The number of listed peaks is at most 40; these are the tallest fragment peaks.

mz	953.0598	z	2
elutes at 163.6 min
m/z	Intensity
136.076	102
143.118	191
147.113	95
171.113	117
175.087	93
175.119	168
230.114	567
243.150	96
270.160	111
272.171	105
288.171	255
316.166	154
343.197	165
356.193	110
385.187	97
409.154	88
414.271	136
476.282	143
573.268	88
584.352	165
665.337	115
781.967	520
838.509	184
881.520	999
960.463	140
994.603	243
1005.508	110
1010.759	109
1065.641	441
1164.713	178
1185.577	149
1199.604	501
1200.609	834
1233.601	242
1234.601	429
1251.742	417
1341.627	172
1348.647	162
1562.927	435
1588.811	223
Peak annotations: 143.12 [int. VA-CO] | 171.11 [int. VA] | 175.12 [y1] | 230.11 [b2] | 272.17 [y2] | 343.20 [b3] | 584.35 [y5] | 781.97 [y15 2+] | 838.51 [y16 2+] | 881.52 [y8] | 994.60 [y9] | 1065.64 [y10] | 1164.71 [y11] | 1251.74 [y12] | 1562.93 [y15]
Hits:
#1 TQLPTLSVALPVTPSKPR (very high)
Mods: none; Calculated mass: 1904.1095 Da; Mass error: -2.3 ppm; Cleavages seen: 10 of 17; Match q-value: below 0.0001; Source protein: HECT-type E3 ubiquitin transferase (HUWE1, X2JF73); Position in protein: 4296-4313; Neutral mass: 1904.105 Da

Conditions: The biological source of the sample is Drosophila melanogaster. Recorded for this sample: strain: S2R+; material: cells; genotype: control knockdown (lacZ dsRNA). Enzymatic digestion was performed using trypsin. The mass spectrometer used was Q Exactive Plus, with HCD as the fragmentation method.